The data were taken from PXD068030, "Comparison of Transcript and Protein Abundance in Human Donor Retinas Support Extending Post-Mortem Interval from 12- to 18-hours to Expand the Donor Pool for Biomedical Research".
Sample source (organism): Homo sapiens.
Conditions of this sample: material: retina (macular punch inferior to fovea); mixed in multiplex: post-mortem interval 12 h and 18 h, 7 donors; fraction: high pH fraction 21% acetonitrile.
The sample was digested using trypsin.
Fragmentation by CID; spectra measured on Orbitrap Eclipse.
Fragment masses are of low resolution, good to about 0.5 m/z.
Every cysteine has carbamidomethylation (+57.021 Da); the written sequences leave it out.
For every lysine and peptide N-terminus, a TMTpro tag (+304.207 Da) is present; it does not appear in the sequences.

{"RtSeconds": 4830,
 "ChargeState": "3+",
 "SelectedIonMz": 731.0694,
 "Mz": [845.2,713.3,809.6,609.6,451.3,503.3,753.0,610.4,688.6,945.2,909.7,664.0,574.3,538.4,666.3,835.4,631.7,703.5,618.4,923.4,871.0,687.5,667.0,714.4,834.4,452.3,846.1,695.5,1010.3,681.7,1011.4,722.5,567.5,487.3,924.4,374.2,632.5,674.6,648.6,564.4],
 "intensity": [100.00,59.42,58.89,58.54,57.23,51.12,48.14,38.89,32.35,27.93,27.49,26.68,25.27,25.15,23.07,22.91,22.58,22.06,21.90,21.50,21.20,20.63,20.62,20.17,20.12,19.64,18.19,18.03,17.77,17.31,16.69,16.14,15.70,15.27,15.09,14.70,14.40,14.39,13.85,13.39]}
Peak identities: 374.2 = y3, 503.3 = y4, 574.3 = y5, 687.5 = y6, 567.5 = b8^2+, 688.6 = b10^2+, 753.0 = b11^2+, 809.6 = b12^2+, 845.2 = b13^2+, 909.7 = b14^2+, 945.2 = b15^2+
Candidates:
  LDR[Deamidated]TLTGAELELAEAQR - 75%